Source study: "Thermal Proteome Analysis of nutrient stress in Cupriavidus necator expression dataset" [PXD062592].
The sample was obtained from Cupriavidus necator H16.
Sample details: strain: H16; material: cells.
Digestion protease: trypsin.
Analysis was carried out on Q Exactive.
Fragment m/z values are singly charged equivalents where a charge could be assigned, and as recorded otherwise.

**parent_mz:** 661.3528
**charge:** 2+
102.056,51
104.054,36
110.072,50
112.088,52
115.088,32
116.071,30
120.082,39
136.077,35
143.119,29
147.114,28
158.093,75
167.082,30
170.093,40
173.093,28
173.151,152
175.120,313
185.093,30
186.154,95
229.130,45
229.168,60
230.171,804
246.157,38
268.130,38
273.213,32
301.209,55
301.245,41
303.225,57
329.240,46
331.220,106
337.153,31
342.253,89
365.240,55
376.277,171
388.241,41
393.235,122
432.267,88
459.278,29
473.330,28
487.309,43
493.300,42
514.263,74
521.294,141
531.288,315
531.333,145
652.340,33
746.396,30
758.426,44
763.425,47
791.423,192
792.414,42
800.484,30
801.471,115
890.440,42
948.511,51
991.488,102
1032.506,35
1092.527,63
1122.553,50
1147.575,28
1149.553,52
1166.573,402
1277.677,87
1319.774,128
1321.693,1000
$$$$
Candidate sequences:
* (tmt)-TTVMEPSTAR, firm, 99%
PTMs: a TMT 6/10/11-plex tag on the N-terminus
Calculated monoisotopic mass: 1320.6910 Da
Mass error: +0.0 ppm
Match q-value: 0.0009
Explained peaks: E immonium at 102.056 | M immonium at 104.054 | R-NH3 immonium at 112.088 | y1-NH3 at 158.093 | y1 at 175.120 | y2-NH3 at 229.130 | intact tag at 230.171 | y2 at 246.157 | a1 at 303.225 | b1 at 331.220 | b2 at 432.267 | y5-NH3 at 514.263 | y5 at 531.288 | b3 at 531.333 | precursor-H2O++ at 652.340 | a5 at 763.425 | b5 at 791.423 | y8 at 890.440 | y9 at 991.488 | b9 at 1147.575 | precursor at 1321.693